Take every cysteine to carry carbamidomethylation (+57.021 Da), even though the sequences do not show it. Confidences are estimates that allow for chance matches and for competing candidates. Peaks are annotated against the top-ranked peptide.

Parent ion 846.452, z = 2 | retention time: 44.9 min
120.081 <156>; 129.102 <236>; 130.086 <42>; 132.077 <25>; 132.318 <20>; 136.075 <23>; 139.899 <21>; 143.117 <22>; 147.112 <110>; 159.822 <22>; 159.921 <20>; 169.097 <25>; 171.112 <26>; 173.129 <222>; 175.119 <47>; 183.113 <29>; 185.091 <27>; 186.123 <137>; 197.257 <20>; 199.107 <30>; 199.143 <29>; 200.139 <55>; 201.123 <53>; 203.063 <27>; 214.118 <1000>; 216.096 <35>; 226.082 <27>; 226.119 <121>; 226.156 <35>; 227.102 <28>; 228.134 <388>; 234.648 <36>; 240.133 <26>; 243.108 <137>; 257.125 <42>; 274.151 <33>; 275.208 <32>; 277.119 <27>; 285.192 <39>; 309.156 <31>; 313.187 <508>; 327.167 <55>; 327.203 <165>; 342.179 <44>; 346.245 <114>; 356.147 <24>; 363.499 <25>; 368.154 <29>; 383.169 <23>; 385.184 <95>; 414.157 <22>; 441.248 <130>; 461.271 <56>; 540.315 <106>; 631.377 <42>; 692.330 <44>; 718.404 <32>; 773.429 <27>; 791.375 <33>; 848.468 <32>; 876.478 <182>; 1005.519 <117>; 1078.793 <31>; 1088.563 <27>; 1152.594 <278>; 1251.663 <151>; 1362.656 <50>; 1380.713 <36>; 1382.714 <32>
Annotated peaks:
b(2) 214.12
b(3) 313.19
int VQ 228.13
y(11) 1152.59
y(1)-H2O 129.10
y(9) 876.48
int VVQ 327.20
imm(F) 120.08
y(12) 1251.66
a(2) 186.12
b(4) 441.25
y(10) 1005.52
y(3) 346.25
y(1) 147.11
b(5) 540.32
y(4) 461.27
int AK 200.14
y(6) 631.38
y(1)-NH3 130.09
a(3) 285.19
y(2) 275.21
y(7) 718.40
int VV 199.14
int FE 277.12
int GI 171.11
int GI-CO 143.12
Peptide: (carb)-AVVQVFEGTSGIDAKK (confidence 99%)
Modified residues: carbamylation on the N-terminus; Matched intensity: 70%; Species: Homo sapiens; Neutral mass: 1690.889 Da; Residues whose order the peaks leave open: A1-V2, G8-T9, G11-I12

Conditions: In terms of species, the sample is from Homo sapiens. Conditions of this sample: material: lung tissue; clinical group: lung squamous cell carcinoma tumor; method: label-free LC-MS/MS, Q Exactive, basic reversed-phase fractionation; fraction: bRPLC fraction 07. The enzyme used for digestion was trypsin. MS2 fragmentation method: HCD.